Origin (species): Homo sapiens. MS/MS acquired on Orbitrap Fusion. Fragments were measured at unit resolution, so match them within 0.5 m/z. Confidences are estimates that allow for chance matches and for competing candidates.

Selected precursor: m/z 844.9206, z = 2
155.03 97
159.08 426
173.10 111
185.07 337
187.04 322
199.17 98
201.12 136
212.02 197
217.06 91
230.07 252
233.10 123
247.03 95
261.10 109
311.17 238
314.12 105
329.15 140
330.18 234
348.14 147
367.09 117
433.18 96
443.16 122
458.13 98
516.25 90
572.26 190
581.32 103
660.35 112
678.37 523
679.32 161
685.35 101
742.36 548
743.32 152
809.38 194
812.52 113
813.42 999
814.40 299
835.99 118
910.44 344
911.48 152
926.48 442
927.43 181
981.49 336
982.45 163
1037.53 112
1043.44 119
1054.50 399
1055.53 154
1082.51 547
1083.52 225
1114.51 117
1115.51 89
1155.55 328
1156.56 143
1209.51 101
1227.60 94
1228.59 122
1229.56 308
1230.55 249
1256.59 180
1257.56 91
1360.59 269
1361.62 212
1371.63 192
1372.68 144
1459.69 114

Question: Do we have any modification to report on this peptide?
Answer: Yes, this peptide has a heavy SILAC label on R15.

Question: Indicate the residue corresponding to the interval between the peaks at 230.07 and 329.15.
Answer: A difference of 99.08 is observed; it matches valine (V), residue mass 99.07.

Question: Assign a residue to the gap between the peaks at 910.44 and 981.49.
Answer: Taking the difference yields 71.05, in agreement with alanine (A), residue mass 71.04.

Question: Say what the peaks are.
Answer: {"y1 +R(+10.01)": 185.07, "y2 +E": 314.12, "y5 +PAV": 581.32, "y6 +P": 678.37, "y7 +M": 809.38, "y8 +T": 910.44, "y9 +A": 981.49, "y10 +T": 1082.51, "y11 +F": 1229.56, "y12 +M": 1360.59, "y13 +V": 1459.69, "b2 +QT": 230.07, "b3 +V": 329.15, "y6-H2O": 660.35, "b2-H2O": 212.02, "b3-H2O": 311.17, "b4-NH3": 443.16, "p-H2O 2+": 835.99, "y6 iso1": 679.32, "y8 iso1": 911.48, "y9 iso1": 982.45, "y10 iso1": 1083.52, "y11 iso1": 1230.55, "y12 iso1": 1361.62}

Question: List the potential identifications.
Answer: QTVMFTATMPPAVER(+10.01), probability 0.99